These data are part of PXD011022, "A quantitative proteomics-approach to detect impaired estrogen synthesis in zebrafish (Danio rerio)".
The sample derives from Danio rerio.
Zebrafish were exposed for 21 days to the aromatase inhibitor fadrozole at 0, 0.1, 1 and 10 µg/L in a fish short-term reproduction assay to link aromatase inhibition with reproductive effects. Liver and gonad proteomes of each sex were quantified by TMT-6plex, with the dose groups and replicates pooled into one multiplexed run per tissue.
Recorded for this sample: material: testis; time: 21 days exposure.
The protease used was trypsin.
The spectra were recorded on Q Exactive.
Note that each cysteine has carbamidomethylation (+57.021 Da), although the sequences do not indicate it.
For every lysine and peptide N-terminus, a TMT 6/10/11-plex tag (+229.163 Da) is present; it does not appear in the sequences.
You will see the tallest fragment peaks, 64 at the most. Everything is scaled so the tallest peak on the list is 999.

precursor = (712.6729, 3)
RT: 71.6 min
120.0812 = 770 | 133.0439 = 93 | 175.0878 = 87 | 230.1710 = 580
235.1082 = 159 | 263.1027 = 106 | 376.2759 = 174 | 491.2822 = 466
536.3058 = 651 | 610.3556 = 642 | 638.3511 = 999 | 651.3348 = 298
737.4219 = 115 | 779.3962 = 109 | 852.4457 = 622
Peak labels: 376.2759 = y1 | 536.3058 = y2 | 651.3348 = y3 | 779.3962 = y4 | 491.2822 = b3 | 638.3511 = b4 | 737.4219 = b5 | 852.4457 = b6 | 610.3556 = a4 | 235.1082 = int DF-CO | 263.1027 = int DF | 120.0812 = imm. F | 133.0439 = imm. C(cam) | 230.1710 = whole tag
Candidate peptides:
  GFGFVDFDNEQDCK | very strong
Calculated monoisotopic mass: 2135.0036 Da | Backbone bonds with an ion: 8 of 13 | Protein match: Nucleolin (ncl, F1R6L6) | Location: 593-606 | Protein's organism: Danio rerio | Neutral mass: 2134.997 Da